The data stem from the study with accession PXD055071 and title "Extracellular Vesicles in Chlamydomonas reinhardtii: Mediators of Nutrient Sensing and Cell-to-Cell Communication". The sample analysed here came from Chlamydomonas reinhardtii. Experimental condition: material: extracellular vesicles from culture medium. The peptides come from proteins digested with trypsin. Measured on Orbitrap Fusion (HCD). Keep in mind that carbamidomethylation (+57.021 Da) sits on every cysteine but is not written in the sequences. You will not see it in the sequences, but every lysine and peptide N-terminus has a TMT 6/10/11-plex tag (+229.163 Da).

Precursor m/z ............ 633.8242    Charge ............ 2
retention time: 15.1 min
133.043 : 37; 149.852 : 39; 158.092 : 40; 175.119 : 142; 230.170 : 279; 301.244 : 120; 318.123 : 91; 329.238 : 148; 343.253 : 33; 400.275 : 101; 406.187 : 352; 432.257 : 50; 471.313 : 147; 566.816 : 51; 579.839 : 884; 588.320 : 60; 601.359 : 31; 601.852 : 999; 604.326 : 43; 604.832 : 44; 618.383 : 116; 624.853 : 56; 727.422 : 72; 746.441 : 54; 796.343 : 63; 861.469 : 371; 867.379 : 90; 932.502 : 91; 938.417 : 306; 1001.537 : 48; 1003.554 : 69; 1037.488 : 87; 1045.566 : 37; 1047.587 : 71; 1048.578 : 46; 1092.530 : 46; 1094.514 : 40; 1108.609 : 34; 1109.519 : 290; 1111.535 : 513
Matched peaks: 175.119 is y1, 406.187 is y3, 796.343 is y6, 867.379 is y7, 938.417 is y8, 329.238 is b1, 400.275 is b2, 471.313 is b3, 618.383 is b4, 746.441 is b5, 861.469 is b6, 932.502 is b7, 1092.530 is b8, 158.092 is y1-NH3, 318.123 is y2-NH3, 301.244 is a1, 133.043 is immonium C(cam), 230.170 is cleaved tag
Candidates, best first:
#1 VAAFQDACR | probable, 90%
Modified residues: only the fixed ones
Calculated monoisotopic mass: 1265.6389 Da
Mass error: -4.0 ppm
Intensity explained: 42%
Protein: Intraflagellar transport protein 27 (IFT27, A8HN58)
Organism: Chlamydomonas reinhardtii
Order not shown by the fragments: none